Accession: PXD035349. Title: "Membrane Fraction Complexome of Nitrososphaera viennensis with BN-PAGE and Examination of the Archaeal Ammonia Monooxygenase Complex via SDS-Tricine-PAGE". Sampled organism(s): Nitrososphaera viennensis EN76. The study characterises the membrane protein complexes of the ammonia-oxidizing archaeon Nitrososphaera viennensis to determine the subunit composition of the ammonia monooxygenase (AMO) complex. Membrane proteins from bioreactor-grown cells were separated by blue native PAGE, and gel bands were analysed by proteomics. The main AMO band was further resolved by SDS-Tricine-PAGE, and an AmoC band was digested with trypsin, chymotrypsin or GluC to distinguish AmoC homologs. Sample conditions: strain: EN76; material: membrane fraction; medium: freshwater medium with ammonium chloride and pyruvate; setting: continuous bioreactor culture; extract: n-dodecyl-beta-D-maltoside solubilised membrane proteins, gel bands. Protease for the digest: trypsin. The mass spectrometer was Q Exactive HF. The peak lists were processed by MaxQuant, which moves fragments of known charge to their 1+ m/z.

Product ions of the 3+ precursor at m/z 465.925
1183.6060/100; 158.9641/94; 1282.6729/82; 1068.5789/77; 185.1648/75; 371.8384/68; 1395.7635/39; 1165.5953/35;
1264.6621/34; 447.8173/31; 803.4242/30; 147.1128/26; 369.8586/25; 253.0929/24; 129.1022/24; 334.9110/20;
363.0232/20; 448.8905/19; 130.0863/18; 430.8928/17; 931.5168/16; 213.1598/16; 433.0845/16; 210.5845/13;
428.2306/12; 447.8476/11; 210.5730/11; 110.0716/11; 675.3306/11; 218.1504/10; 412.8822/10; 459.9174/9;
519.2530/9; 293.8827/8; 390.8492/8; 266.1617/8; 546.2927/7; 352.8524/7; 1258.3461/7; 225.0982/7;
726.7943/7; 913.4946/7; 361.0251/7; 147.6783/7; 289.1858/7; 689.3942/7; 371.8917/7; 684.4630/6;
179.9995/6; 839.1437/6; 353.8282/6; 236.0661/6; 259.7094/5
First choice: LVDHKKEEQAAK (prob. 0.99)
Mods: none; Molecular formula: C60H102N18O20; Bonds covered: 10 of 11; Order not shown by the fragments: E8-Q9
Marked peaks: {"147.1128": "y1", "218.1504": "y2", "289.1858": "y3", "546.2927": "y5", "675.3306": "y6", "803.4242": "y7", "931.5168": "y8", "1068.5789": "y9", "1183.6060": "y10", "1282.6729": "y11", "428.2306": "y11^3+", "213.1598": "b2", "129.1022": "y1-H2O", "130.0863": "y1-NH3", "1165.5953": "y10-H2O", "1264.6621": "y11-H2O", "185.1648": "a2", "459.9174": "prec-H2O^3+", "1395.7635": "prec", "225.0982": "DH-CO internal", "253.0929": "DH internal", "266.1617": "HK internal", "110.0716": "imm(H)"}